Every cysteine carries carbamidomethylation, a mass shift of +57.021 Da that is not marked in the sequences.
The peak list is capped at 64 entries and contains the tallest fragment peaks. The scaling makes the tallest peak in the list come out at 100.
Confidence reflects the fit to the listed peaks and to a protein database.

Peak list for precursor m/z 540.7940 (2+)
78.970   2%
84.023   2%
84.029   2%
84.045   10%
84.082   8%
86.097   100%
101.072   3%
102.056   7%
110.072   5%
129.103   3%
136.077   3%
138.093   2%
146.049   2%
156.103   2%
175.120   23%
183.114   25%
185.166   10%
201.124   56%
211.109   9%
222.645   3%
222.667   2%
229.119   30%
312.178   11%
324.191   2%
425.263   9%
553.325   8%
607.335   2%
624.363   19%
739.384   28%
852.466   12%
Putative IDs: {"EVIDAQLHR": "very strong, 99%"}
Modified residues: none | Precursor error: +1.0 ppm | Bond coverage: 7 of 8 | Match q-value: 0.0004 | Taxon: Sordaria macrospora | Neutral mass: 1079.573 Da | Stretches of unproven order: E1-V2
What each peak is: 84.045 is imm E-18 | 86.097 is imm L/I | 101.072 is imm Q | 102.056 is a1 | 110.072 is imm H | 175.120 is y1 | 201.124 is a2 | 211.109 is b2-18 | 229.119 is b2 | 312.178 is y2 | 324.191 is b3-18 | 425.263 is y3 | 553.325 is y4 | 607.335 is y5-17 | 624.363 is y5 | 739.384 is y6 | 852.466 is y7

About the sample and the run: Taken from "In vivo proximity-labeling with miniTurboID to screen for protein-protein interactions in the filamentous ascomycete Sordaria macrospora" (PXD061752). The sample originates from Sordaria macrospora. Conditions of this sample: material: mycelium, biotin affinity-enriched proteins; medium: Biomalt maize medium. Protein digestion was performed with trypsin. Analysis was carried out on Q Exactive HF. Note that fragments of known charge are reported as if singly charged.